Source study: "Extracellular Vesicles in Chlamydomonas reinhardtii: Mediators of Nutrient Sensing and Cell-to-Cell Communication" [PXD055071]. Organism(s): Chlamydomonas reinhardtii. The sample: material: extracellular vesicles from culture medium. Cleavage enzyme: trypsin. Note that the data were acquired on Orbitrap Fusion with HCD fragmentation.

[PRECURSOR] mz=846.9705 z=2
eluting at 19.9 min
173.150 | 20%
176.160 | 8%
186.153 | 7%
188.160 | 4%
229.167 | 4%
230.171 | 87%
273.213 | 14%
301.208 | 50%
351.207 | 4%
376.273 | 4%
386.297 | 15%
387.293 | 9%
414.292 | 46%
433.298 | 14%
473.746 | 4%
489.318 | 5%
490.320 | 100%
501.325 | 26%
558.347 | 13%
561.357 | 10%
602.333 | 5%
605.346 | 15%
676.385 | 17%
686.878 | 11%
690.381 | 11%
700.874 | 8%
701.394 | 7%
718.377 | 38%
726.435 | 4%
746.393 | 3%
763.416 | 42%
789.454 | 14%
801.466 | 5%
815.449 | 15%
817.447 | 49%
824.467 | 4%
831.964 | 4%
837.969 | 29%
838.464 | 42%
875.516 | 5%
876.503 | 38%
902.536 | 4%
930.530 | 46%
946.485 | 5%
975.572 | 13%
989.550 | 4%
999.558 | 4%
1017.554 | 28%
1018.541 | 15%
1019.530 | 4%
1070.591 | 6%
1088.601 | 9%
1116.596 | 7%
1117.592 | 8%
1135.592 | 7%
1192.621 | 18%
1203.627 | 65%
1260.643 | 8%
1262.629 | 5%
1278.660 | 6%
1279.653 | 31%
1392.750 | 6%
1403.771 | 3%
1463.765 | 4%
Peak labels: 376.27 is y1 | 433.30 is y2 | 605.35 is y3 | 676.39 is y4 | 763.42 is y5 | 876.50 is y6 | 975.57 is y7 | 1135.59 is y8 | 1192.62 is y9 | 1279.65 is y10 | 1392.75 is y11 | 301.21 is b1 | 414.29 is b2 | 501.33 is b3 | 558.35 is b4 | 718.38 is b5 | 817.45 is b6 | 930.53 is b7 | 1017.55 is b8 | 1088.60 is b9 | 1260.64 is b10 | 746.39 is y5-NH3 | 1117.59 is y8-H2O | 1262.63 is y10-NH3 | 999.56 is b8-H2O | 1070.59 is b9-H2O | 273.21 is a1 | 386.30 is a2 | 690.38 is a5 | 789.45 is a6 | 902.54 is a7 | 837.97 is p-H2O 2+ | 838.46 is p-NH3 2+ | 230.17 is whole tag
Assignment: [TMT6plex]-AISGC[Carbamidomethyl]VLSAD[Carbamidomethyl]GK[TMT6plex] (0.55)
Precursor neutral mass: 1691.926 Da